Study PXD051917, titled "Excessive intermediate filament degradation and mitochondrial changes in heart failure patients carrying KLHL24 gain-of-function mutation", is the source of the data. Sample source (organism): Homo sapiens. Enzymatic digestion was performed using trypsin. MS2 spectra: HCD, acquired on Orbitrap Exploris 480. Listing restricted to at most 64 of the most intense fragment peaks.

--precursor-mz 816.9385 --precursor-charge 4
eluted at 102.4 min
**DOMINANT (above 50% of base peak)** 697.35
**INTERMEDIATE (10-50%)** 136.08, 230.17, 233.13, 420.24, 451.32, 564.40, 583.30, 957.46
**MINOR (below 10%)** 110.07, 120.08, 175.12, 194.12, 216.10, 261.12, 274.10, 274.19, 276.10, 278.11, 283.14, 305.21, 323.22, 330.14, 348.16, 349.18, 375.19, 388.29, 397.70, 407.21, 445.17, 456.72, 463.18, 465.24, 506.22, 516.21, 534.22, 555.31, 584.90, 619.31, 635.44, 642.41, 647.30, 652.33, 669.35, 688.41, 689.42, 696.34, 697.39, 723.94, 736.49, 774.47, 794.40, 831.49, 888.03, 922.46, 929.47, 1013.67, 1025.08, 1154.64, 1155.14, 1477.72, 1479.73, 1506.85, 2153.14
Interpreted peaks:
451.32 y1
564.40 y2
635.44 y3
736.49 y4
584.90 y5^2
642.41 y6^2
723.94 y7^2
774.47 y8^2
831.49 y9^2
888.03 y10^2
1154.64 y15^2
420.24 b1
583.30 b2
697.35 b3
794.40 b4
957.46 b5
555.31 a2
669.35 a3
929.47 a5
216.10 internal NT
233.13 internal PY-CO
261.12 internal PY
274.10 internal SDA
278.11 internal YN
330.14 internal PYS-H2O
348.16 internal PYS
463.18 internal PYSD
534.22 internal PYSDA
647.30 internal PYSDAI
136.08 imm Y
305.21 cleaved tag
1155.14 y15^2 13C
Matches:
1) [TMTpro]-DYNPYPYSDAINTYDK[TMTpro]TALK[TMTpro], probability 99%
Mods: a TMTpro tag on the N-terminus, a TMTpro tag on K16 and a TMTpro tag on K20
Monoisotopic mass: 3263.7172 Da
Precursor mass error: +2.4 ppm
Bond coverage: 15 of 19
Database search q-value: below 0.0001
Organism: Homo sapiens
Neutral mass: 3263.725 Da
Order not fixed by the main ion series: P6-A10